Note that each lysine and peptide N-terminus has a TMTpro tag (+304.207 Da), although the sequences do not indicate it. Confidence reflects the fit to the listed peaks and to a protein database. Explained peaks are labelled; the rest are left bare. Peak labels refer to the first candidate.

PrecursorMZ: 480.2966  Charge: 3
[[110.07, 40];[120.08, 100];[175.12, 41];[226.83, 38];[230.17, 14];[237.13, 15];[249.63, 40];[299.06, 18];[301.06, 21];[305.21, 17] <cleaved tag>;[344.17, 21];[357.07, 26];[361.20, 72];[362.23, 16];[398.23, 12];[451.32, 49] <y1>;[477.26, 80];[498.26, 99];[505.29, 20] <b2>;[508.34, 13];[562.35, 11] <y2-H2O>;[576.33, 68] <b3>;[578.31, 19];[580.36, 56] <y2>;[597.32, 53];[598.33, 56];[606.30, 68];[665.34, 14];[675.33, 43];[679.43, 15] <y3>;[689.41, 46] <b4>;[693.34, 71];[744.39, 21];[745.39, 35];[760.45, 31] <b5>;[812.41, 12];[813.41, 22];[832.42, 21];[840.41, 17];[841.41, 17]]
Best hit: EAALAVEK [near certain, 99%]
Formula: C52[13C]14H113N11[15N]4O19; Monoisotopic mass: 1437.8688 Da; Matched intensity: 22%; Bond coverage: 6 of 7; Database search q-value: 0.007; Order not fixed by the main ion series: E1-A2
Probable second peptide in the scan: GDESFVHWR (3+), giving y1 175.12, y2 361.20, b2 477.26, y3 498.26, y4 597.32, b3 606.30, b4 693.34, y5 744.39, b5 840.41

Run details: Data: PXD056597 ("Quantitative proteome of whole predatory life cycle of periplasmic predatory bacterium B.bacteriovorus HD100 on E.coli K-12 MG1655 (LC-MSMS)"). The sample originates from Bdellovibrio bacteriovorus HD100. The protease here was trypsin. Analysis was carried out on Orbitrap Fusion Lumos.